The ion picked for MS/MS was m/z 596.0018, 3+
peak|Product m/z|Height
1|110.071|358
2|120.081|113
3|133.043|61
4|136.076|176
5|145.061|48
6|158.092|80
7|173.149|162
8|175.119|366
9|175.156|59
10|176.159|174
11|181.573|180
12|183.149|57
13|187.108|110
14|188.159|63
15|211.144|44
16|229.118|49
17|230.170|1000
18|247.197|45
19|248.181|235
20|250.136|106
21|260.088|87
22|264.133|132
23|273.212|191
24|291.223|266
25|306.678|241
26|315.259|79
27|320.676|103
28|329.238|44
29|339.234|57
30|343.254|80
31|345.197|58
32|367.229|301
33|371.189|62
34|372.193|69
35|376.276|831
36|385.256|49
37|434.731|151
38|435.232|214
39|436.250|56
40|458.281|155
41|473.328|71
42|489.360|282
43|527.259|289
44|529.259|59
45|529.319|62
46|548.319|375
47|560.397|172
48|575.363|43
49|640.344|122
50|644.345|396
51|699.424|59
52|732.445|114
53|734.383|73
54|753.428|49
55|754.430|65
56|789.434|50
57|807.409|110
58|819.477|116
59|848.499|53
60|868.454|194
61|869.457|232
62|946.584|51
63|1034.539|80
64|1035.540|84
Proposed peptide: (tmt)-HC(cam)ILDVSGN(deam)AIK(tmt)
How sure: 98%
Alternatives: none
Mods: a TMT 6/10/11-plex tag on the N-terminus, carbamidomethylation on C2, deamidation on N9 and a TMT 6/10/11-plex tag on K12 | Elemental formula: C72[13C]8H134N18[15N]2O23S | Calculated mass: 1784.9861 Da | Cleavages seen: 10 of 11 | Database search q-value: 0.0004 | Residues the ladder does not order: G8-N9
Fragment assignments: 110.071 is H immonium, 133.043 is C(cam) immonium, 230.170 is cleaved tag, 260.088 is internal SGN(deam), 264.133 is b2 2+, 320.676 is b3 2+, 339.234 is a1, 367.229 is b1, 376.276 is y1, 434.731 is b5 2+, 489.360 is y2, 527.259 is b2, 560.397 is y3, 640.344 is b3, 732.445 is y5, 753.428 is b4, 819.477 is y6, 868.454 is b5

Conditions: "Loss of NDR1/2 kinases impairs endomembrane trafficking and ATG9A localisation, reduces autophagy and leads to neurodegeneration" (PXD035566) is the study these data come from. The sample is from Mus musculus. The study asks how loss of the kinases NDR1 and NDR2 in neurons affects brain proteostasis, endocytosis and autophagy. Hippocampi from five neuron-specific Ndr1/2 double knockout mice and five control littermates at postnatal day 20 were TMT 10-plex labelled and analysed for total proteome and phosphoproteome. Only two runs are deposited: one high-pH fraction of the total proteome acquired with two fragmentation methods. Protease for the digest: trypsin. MS/MS on Orbitrap Eclipse, fragmentation by HCD.